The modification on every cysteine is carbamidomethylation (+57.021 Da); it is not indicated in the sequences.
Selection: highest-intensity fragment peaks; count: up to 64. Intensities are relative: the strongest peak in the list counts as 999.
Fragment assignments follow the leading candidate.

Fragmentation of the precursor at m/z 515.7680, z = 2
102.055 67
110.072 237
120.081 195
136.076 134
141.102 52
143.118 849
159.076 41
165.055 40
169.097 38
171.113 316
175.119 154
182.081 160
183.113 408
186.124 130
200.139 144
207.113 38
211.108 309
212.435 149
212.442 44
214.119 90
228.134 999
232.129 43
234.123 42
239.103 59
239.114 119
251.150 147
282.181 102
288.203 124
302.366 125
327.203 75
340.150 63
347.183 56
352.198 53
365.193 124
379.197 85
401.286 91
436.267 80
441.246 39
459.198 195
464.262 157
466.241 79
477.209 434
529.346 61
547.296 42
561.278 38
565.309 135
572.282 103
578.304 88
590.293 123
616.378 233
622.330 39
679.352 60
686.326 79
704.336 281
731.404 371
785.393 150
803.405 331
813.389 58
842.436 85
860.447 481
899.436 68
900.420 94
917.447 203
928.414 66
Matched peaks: y(1) at 182.081 | y(2) at 239.103 | y(3) at 340.150 | y(4) at 477.209 | y(5) at 590.293 | y(6) at 704.336 | y(7) at 803.405 | y(8) at 917.447 | b(2) at 228.134 | b(3) at 327.203 | b(4) at 441.246 | y(4)-H2O at 459.198 | y(5)-H2O at 572.282 | y(6)-H2O at 686.326 | y(7)-H2O at 785.393 | y(8)-H2O at 899.436 | y(8)-NH3 at 900.420 | b(2)-NH3 at 211.108 | a(2) at 200.139 | internal-TG at 159.076 | internal-NV-CO at 186.124 | internal-NV at 214.119 | internal-HT at 239.114 | internal-LH at 251.150 | internal-LHT at 352.198 | internal-NLH at 365.193 | internal-VNLH at 464.262 | internal-NLHT at 466.241 | imm H at 110.072 | imm Y at 136.076
Candidate: LNVNLHTGY
P(correct): 0.99
Could also be: n/a
Calculated mass: 1029.5243 Da
Share of listed intensity explained: 52%
Backbone bonds with an ion: 8 of 8
Order not fixed by the main ion series: none

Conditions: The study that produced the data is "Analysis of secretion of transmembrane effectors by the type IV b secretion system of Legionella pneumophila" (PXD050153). Origin (species): Legionella pneumophila. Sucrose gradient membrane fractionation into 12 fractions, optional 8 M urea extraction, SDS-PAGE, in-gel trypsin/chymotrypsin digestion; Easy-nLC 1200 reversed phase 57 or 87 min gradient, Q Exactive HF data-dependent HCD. Digestion was done with trypsin. The data were collected using HCD fragmentation.